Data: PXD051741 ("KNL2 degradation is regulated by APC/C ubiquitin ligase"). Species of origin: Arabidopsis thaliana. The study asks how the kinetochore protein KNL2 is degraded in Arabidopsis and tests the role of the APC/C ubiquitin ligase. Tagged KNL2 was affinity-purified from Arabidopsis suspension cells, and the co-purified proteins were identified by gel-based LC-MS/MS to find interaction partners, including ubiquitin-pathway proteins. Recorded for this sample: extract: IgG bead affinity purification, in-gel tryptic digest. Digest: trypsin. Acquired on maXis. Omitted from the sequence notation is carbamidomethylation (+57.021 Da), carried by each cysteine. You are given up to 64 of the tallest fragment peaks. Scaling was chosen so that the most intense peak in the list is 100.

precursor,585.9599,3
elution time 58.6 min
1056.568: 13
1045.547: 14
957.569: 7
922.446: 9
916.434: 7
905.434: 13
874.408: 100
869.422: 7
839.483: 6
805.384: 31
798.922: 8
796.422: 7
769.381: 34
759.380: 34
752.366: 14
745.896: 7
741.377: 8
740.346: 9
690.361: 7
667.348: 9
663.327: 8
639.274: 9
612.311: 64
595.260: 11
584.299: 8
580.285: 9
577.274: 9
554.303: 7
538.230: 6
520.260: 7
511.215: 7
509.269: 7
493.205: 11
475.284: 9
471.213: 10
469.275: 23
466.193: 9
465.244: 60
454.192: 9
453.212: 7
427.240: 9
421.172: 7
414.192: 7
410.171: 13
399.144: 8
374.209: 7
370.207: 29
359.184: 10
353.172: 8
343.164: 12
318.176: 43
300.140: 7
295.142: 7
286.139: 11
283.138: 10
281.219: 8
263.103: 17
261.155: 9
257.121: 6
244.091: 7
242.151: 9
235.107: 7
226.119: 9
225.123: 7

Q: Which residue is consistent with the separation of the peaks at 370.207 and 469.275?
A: Taking the difference yields 99.068, in agreement with valine (V), residue mass 99.068.

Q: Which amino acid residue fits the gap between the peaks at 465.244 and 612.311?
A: Peak-to-peak difference 147.067; matches phenylalanine (F), residue mass 147.068.

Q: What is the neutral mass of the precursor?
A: First m/z − 1.00728, then × 3: 1754.858 Da.

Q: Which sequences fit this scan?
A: IQQVDQGIDFFFGNK, 0.99

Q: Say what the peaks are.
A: 261.155 [y2]; 318.176 [y3]; 465.244 [y4]; 612.311 [y5]; 759.380 [y6]; 874.408 [y7]; 242.151 [b2]; 370.207 [b3]; 469.275 [b4]; 584.299 [b5]; 769.381 [b7]; 225.123 [b2-NH3]; 580.285 [precursor-NH3 3+]; 235.107 [internal DF-CO]; 244.091 [internal DQ]; 263.103 [internal DF]; 286.139 [internal GID]; 295.142 [internal FF]; 410.171 [internal DFF]

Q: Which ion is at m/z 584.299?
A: The ion b5 accounts for m/z 584.299: the first 5 residues (IQQVD), charge 1+.

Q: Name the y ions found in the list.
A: y2, y3, y4, y5, y6 and y7.

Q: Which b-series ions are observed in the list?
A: b2, b3, b4, b5 and b7.

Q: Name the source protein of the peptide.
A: 60S ribosomal export protein NMD3 (AT9943_LOCUS6298, A0A7G2EB84), residues 313 to 327 (shared; other genes: 3).